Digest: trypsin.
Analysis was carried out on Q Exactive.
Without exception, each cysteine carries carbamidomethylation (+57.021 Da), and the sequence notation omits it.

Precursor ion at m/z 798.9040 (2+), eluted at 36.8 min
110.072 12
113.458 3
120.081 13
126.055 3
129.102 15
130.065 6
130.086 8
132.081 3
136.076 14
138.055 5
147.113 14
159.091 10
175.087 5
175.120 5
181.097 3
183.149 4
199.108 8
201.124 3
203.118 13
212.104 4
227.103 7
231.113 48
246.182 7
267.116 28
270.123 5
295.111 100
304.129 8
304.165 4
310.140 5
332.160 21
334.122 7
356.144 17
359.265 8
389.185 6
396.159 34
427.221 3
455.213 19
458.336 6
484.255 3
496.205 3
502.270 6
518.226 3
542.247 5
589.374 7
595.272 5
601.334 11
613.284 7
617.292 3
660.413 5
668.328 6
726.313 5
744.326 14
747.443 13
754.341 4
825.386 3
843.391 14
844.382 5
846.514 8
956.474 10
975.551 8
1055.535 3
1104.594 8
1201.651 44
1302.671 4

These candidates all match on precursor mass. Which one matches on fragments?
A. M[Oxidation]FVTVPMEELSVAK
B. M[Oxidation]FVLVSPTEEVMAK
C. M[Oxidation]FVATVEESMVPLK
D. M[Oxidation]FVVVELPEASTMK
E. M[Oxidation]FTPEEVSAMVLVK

M[Oxidation]FTPEEVSAMVLVK (E). Totals of matched b and y ions: 4 for A, 3 for B, 3 for C, 3 for D and 14 for E.

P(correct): 99%
Explained peaks: F immonium 120.081 | y1-H2O 129.102 | y1-NH3 130.086 | y1 147.113 | internal TP-H2O 181.097 | internal TP 199.108 | internal PE 227.103 | b2-CH4SO 231.113 | y2 246.182 | a2 267.116 | b2 295.111 | b3-CH4SO 332.160 | internal PEE 356.144 | y3 359.265 | internal VSAM 389.185 | b3 396.159 | internal PEEV 455.213 | y4 458.336 | internal PEEVS 542.247 | y5 589.374 | y11++ 601.334 | internal PEEVSA 613.284 | y6 660.413 | y7 747.443 | y8 846.514 | y9 975.551 | y10 1104.594 | y11 1201.651